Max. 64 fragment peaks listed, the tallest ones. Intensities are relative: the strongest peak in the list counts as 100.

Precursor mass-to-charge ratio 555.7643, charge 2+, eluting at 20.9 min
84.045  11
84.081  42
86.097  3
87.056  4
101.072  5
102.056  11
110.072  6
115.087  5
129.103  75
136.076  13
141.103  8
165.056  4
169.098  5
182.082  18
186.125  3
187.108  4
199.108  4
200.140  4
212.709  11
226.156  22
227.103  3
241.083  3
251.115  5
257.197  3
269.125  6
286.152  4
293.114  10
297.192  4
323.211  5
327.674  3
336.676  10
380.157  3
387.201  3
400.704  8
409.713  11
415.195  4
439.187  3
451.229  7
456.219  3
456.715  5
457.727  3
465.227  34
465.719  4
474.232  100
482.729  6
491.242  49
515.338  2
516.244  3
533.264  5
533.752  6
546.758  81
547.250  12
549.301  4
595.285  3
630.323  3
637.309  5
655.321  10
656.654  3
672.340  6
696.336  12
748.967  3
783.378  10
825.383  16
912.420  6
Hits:
- ERETRQEY	99%
Mass error: +3.5 ppm
Matched intensity: 49%
Bonds covered: 7 of 7
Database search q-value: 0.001
Protein match: V-type proton ATPase subunit H (ATP6V1H, Q9UI12)
Protein's organism: Homo sapiens
Measured neutral mass: 1109.514 Da
Annotation:
* 182.082 = y1
* 439.187 = y3
* 595.285 = y4
* 696.336 = y5
* 825.383 = y6
* 491.242 = y7++
* 286.152 = b2
* 415.195 = b3
* 516.244 = b4
* 672.340 = b5
* 336.676 = b5++
* 400.704 = b6++
* 465.227 = b7++
* 293.114 = y2-H2O
* 482.729 = y7-NH3++
* 269.125 = b2-NH3
* 655.321 = b5-NH3
* 327.674 = b5-H2O++
* 783.378 = b6-NH3
* 912.420 = b7-NH3
* 456.219 = b7-H2O++
* 456.715 = b7-NH3++
* 102.056 = a1
* 387.201 = a3
* 546.758 = prec-H2O++
* 547.250 = prec-NH3++
* 84.045 = Imm-E-H2O
* 101.072 = Imm-Q
* 136.076 = Imm-Y

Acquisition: Material from Homo sapiens was analysed. Recorded for this sample: extract: MHC class I immunoprecipitated peptides. The samples were not digested with a protease. The peptides were measured on orbitrap.